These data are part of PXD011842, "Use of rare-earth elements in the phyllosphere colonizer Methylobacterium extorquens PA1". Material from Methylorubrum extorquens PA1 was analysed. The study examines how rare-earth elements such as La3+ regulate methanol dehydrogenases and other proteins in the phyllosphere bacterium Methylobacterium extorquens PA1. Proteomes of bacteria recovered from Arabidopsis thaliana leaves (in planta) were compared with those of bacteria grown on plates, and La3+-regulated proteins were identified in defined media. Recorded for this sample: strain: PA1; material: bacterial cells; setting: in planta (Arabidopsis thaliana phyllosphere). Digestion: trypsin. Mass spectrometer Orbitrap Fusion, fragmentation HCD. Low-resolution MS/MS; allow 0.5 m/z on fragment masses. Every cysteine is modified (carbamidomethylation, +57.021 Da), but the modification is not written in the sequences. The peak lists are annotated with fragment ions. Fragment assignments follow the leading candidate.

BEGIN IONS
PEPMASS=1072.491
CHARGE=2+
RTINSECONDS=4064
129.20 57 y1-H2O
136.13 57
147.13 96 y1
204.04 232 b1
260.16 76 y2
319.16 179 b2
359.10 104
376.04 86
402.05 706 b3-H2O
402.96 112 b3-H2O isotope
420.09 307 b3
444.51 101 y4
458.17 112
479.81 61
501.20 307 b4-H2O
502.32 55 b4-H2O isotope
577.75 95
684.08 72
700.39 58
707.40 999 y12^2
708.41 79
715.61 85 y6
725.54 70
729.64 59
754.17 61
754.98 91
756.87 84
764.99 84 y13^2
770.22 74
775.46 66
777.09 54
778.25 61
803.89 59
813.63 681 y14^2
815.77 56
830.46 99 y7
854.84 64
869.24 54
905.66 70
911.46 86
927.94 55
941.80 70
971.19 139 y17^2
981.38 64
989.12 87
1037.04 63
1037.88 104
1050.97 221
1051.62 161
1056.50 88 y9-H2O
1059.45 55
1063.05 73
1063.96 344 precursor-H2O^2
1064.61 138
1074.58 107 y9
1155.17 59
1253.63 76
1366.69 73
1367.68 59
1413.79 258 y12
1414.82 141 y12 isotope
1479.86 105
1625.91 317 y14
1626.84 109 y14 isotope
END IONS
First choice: [Carbamyl]-CDTVPDPEIEDDRDAIIK, 0.90
Mods: carbamylation on the N-terminus
Chemical formula: C88H142N24O36S
Explained intensity: 64%
Backbone bonds with an ion: 12 of 17